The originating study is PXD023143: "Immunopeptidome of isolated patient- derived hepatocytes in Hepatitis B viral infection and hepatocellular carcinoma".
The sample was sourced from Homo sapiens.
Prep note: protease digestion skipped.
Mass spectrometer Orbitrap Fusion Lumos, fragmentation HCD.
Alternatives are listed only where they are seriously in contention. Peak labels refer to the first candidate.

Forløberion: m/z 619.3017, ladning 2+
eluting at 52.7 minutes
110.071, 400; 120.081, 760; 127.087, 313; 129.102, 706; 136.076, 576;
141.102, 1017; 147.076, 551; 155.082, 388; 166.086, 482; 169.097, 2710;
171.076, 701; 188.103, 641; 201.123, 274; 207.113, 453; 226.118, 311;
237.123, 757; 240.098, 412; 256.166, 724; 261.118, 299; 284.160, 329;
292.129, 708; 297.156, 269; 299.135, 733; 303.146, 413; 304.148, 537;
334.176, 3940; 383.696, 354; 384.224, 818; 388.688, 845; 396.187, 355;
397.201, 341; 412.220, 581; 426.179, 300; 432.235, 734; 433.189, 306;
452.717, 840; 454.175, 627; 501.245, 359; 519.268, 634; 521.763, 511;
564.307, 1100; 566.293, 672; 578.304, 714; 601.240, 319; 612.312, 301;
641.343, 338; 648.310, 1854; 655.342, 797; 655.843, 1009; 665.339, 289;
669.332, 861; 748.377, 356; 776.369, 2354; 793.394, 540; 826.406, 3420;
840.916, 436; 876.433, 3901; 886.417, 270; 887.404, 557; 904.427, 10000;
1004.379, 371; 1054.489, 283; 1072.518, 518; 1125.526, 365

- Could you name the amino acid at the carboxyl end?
  Phenylalanine, i.e. F.

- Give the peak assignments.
    166.086 y1 +F
  237.123 y2 +A
  334.176 y3 +P
  432.235 b3 +RQF
  519.268 b4 +S
  648.310 b5 +E
  776.369 b6 +Q
  388.688 b6^2
  904.427 b7 +Q
  452.717 b7^2
  501.245 b8^2 +P
  1072.518 b9 +A
  886.417 b7-H2O
  887.404 b7-NH3
  748.377 a6
  876.433 a7
  141.102 PA-CO internal
  169.097 PA internal
  226.118 QP internal
  297.156 QPA internal
  120.081 imm(F)

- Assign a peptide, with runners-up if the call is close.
  * RQFSEQQPAF - high

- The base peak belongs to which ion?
  m/z: 904.427 | Ion: b7 | Description: the first 7 residues (RQFSEQQ), charge 1+